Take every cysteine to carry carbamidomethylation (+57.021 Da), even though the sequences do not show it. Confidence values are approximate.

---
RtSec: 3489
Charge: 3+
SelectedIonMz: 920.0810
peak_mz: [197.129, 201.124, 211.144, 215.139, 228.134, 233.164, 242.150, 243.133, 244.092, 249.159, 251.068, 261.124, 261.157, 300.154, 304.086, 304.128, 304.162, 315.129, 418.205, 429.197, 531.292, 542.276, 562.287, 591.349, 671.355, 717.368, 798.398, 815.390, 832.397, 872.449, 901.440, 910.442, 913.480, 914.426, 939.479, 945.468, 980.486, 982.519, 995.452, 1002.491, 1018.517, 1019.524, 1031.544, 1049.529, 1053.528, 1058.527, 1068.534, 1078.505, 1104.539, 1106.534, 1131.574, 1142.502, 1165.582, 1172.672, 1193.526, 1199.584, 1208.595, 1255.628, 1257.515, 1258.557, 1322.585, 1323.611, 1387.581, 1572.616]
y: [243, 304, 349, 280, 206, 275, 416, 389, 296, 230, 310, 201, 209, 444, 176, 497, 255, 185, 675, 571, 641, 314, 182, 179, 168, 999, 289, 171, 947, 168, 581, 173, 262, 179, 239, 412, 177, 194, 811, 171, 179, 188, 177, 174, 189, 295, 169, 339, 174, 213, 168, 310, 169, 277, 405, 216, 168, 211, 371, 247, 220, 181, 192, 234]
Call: DALELQQFIQDSEDMYDWLNER
Confidence: confident
Other possibilities: none found
Mods: none
Elemental formula: C120H176N30O43S
Error: -0.6 ppm
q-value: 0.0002
Stretches of unproven order: D1-L3, I9-Q10, D11-M15, E21-R22
Peak labels: 304.162: y2 +ER, 418.205: y3 +N, 531.292: y4 +L, 717.368: y5 +W, 832.397: y6 +D, 995.452: y7 +Y, 1572.616: y12, 300.154: b3 +DAL, 429.197: b4 +E, 542.276: b5 +L, 798.398: b7 +QQ, 945.468: b8 +F

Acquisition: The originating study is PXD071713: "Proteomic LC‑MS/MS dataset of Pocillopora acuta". Origin (species): Pocillopora acuta. Sample details: material: whole larvae (pool of 10); time: stage 4 settler. The peptides come from proteins digested with trypsin. Mass spectrometer Q Exactive HF, fragmentation HCD.